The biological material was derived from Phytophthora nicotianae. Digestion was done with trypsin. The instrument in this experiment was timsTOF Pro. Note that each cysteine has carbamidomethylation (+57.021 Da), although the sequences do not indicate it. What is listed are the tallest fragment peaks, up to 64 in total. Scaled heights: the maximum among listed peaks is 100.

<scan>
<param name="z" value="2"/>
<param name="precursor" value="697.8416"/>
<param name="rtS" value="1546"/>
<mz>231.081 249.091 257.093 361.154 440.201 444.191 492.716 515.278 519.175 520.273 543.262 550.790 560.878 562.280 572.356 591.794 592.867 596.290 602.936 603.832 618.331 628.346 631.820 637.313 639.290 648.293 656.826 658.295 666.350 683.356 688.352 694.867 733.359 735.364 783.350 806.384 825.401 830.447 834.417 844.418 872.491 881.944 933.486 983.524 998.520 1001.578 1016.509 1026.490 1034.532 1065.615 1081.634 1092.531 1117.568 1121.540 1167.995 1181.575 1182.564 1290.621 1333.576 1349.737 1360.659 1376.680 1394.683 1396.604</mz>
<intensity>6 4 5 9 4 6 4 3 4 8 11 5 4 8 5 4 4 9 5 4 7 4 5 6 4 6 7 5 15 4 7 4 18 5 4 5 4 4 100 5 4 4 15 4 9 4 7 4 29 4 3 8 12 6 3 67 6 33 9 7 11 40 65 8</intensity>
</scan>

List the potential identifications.
NVM[+15.9949]TVTDVWTGR
Certainty: 99%
Lower-ranked matches: none

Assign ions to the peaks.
{"361.154": "b3", "444.191": "b4-H2O", "543.262": "b5-H2O", "618.331": "y5", "631.820": "y11-H2O++", "733.359": "y6", "834.417": "y7", "933.486": "y8", "1016.509": "y9-H2O", "1034.532": "y9", "1117.568": "y10-CH4SO", "1181.575": "y10", "1394.683": "precursor"}